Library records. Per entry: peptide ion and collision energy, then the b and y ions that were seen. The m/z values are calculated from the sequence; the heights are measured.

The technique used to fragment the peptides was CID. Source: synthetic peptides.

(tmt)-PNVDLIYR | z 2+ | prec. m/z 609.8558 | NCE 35
175.119 | 30 = y1,
338.182 | 30 = y2,
441.266 | 50 = b2,
451.266 | 20 = y3,
540.334 | 50 = b3,
564.350 | 1000 = y4,
655.361 | 1000 = b4,
679.377 | 40 = y5,
768.445 | 180 = b5,
778.446 | 20 = y6,
881.529 | 280 = b6,
892.489 | 20 = y7,
1044.593 | 150 = b7

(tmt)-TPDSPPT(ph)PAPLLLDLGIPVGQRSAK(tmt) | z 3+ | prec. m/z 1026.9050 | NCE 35
331.218 | 80 = b1,
345.727 | 30 = y4^2,
376.276 | 160 = y1,
409.756 | 20 = y5^2,
428.271 | 20 = b2,
438.267 | 30 = y6^2,
447.313 | 20 = y2,
487.801 | 50 = y7^2,
534.345 | 50 = y3,
536.327 | 130 = y8^2,
543.298 | 440 = b3,
592.869 | 40 = y9^2,
621.380 | 60 = y10^2,
630.330 | 210 = b4,
677.922 | 660 = y11^2,
690.446 | 30 = y4,
727.382 | 80 = b5,
735.435 | 80 = y12^2,
791.978 | 100 = y13^2,
818.505 | 100 = y5,
824.435 | 50 = b6,
848.520 | 90 = y14^2,
875.526 | 90 = y6,
905.062 | 160 = y15^2,
953.588 | 540 = y16^2,
974.594 | 170 = y7,
1005.449 | 300 = b7,
1037.633 | 1000 = y18^2,
1071.647 | 520 = y8,
1102.502 | 40 = b8,
1128.140 | 240 = y19^2,
1173.539 | 100 = b9,
1176.666 | 230 = y20^2,
1184.731 | 110 = y9,
1225.193 | 110 = y21^2,
1241.753 | 180 = y10,
1268.709 | 230 = y22^2,
1270.592 | 30 = b10,
1273.185 | 40 = b22^2,
1316.701 | 60 = b23^2,
1326.222 | 240 = y23^2,
1352.220 | 40 = b24^2,
1354.837 | 190 = y11,
1374.749 | 150 = y24^2,
1383.676 | 30 = b11,
1469.864 | 60 = y12,
1496.760 | 20 = b12,
1582.948 | 40 = y13,
1609.844 | 20 = b13,
1696.032 | 20 = y14,
1724.871 | 70 = b14,
1894.976 | 40 = b16,
1906.169 | 20 = y16

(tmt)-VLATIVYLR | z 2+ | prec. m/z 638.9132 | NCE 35
288.203 | 30 = y2,
329.239 | 460 = b1,
442.323 | 280 = b2,
451.266 | 60 = y3,
513.360 | 220 = b3,
550.335 | 100 = y4,
614.407 | 270 = b4,
663.419 | 80 = y5,
727.492 | 490 = b5,
764.466 | 260 = y6,
826.560 | 660 = b6,
835.504 | 460 = y7,
948.588 | 1000 = y8,
989.623 | 370 = b7,
1102.707 | 120 = b8

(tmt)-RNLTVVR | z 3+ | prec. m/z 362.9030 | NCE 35
175.119 | 729 = y1,
187.132 | 37 = y3^2,
193.639 | 309 = b1^2,
237.655 | 37 = y4^2,
250.661 | 444 = b2^2,
274.187 | 309 = y2,
294.197 | 37 = y5^2,
307.203 | 136 = b3^2,
351.219 | 951 = y6^2,
357.727 | 444 = b4^2,
373.256 | 605 = y3,
386.271 | 185 = b1,
407.261 | 827 = b5^2,
456.795 | 1000 = b6^2,
474.303 | 568 = y4,
500.314 | 37 = b2,
587.388 | 222 = y5,
701.430 | 62 = y6,
714.446 | 12 = b4,
813.514 | 74 = b5

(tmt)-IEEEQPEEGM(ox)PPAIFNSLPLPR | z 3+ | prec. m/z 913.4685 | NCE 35
272.172 | 20 = y2,
343.254 | 30 = b1,
385.256 | 20 = y3,
472.297 | 30 = b2,
482.309 | 190 = y4,
528.814 | 20 = y9^2,
595.393 | 60 = y5,
601.339 | 30 = b3,
612.859 | 40 = y11^2,
661.385 | 1000 = y12^2,
682.425 | 50 = y6,
730.382 | 40 = b4,
734.903 | 70 = y13^2,
763.413 | 60 = y14^2,
796.468 | 80 = y7,
827.935 | 40 = y15^2,
858.441 | 400 = b5,
892.456 | 530 = y16^2,
940.982 | 70 = y17^2,
943.536 | 150 = y8,
955.493 | 10 = b6,
1005.012 | 40 = y18^2,
1056.620 | 70 = y9,
1069.533 | 30 = y19^2,
1084.536 | 120 = b7,
1127.657 | 30 = y10,
1134.054 | 40 = y20^2,
1198.576 | 20 = y21^2,
1213.579 | 90 = b8,
1224.710 | 60 = y11,
1270.600 | 40 = b9,
1321.763 | 260 = y12,
1417.635 | 350 = b10,
1468.798 | 20 = y13,
1525.820 | 10 = y14

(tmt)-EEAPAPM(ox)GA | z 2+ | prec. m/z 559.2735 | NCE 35
359.213 | 20 = b1,
391.165 | 930 = y4,
462.202 | 10 = y5,
488.255 | 140 = b2,
630.292 | 10 = y7,
727.382 | 1000 = b5

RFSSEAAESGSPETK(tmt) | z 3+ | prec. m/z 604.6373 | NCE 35
352.213 | 1000 = y4^2,
375.182 | 50 = b7^2,
376.276 | 675 = y1,
395.729 | 100 = y5^2,
424.240 | 25 = y6^2,
439.704 | 75 = b8^2,
467.756 | 75 = y7^2,
477.323 | 225 = y2,
478.241 | 50 = b4,
483.220 | 75 = b9^2,
511.731 | 50 = b10^2,
532.277 | 150 = y8^2,
555.247 | 400 = b11^2,
606.366 | 50 = y3,
607.283 | 25 = b5,
668.294 | 100 = b13^2,
678.321 | 50 = b6,
703.419 | 575 = y4,
718.818 | 175 = b14^2,
749.358 | 75 = b7,
790.451 | 25 = y5,
847.472 | 25 = y6,
878.400 | 150 = b8,
965.432 | 75 = b9,
1022.454 | 50 = b10,
1109.486 | 325 = b11

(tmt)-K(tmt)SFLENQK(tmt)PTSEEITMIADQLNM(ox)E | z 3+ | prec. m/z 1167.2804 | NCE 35
409.139 | 60 = y3,
522.223 | 30 = y4,
532.331 | 40 = b5^2,
587.428 | 40 = b1,
589.353 | 20 = b6^2,
650.281 | 30 = y5,
653.382 | 20 = b7^2,
674.460 | 10 = b2,
765.308 | 50 = y6,
821.529 | 40 = b3,
832.011 | 490 = b8^2,
836.345 | 90 = y7,
880.537 | 20 = b9^2,
931.061 | 50 = b10^2,
934.613 | 30 = b4,
949.430 | 70 = y8,
974.577 | 70 = b11^2,
1039.099 | 210 = b12^2,
1063.655 | 160 = b5,
1080.470 | 80 = y9,
1098.042 | 50 = y17^2,
1103.620 | 650 = b13^2,
1177.698 | 20 = b6,
1181.518 | 10 = y10,
1210.686 | 320 = b15^2,
1276.206 | 600 = b16^2,
1283.614 | 10 = y20^2,
1294.602 | 10 = y11,
1305.757 | 40 = b7,
1332.748 | 1000 = b17^2,
1368.266 | 520 = b18^2,
1413.691 | 10 = y22^2,
1423.644 | 20 = y12,
1425.780 | 670 = b19^2,
1489.809 | 360 = b20^2,
1546.351 | 410 = b21^2,
1603.373 | 180 = b22^2,
1639.719 | 20 = y14,
1663.015 | 50 = b8,
1837.819 | 50 = y16

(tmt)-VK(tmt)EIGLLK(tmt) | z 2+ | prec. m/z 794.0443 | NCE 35
376.276 | 250 = y1,
489.360 | 200 = y2,
493.326 | 50 = b5^2,
549.868 | 70 = b6^2,
602.444 | 100 = y3,
606.410 | 50 = b7^2,
659.465 | 10 = y4,
772.549 | 1000 = y5,
815.539 | 950 = b3,
985.645 | 130 = b5,
1098.729 | 200 = b6,
1211.813 | 190 = b7